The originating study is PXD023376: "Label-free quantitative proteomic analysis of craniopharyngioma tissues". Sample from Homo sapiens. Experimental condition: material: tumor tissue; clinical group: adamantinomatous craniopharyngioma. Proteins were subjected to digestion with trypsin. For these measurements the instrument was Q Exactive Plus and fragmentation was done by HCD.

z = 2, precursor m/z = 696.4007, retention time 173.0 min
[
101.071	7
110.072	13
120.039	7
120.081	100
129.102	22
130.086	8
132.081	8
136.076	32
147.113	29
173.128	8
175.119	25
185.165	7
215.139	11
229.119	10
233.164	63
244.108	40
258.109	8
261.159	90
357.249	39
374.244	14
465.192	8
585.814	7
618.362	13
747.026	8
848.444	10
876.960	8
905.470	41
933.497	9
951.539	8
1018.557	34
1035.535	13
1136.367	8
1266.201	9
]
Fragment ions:
147.11 y1
357.25 y3
618.36 y6
848.44 y8
905.47 y9
1018.56 y10
261.16 b2
374.24 b3
1035.54 b10
129.10 y1-H2O
130.09 y1-NH3
233.16 a2
120.08 imm(F)
Top candidate: LFILGTEGGFPLK
Confidence: 99%
PTMs: none | Elemental formula: C68H106N14O17 | Precursor mass error: +0.6 ppm | Explained intensity: 67% | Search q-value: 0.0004 | From protein: Cytoplasmic dynein 2 intermediate chain 2 (DYNC2I2, Q96EX3) | Protein positions: 349-361 | Species: Homo sapiens | Neutral mass: 1390.787 Da | Order not shown by the fragments: L1-F2, T6-E7, G8-F10, P11-L12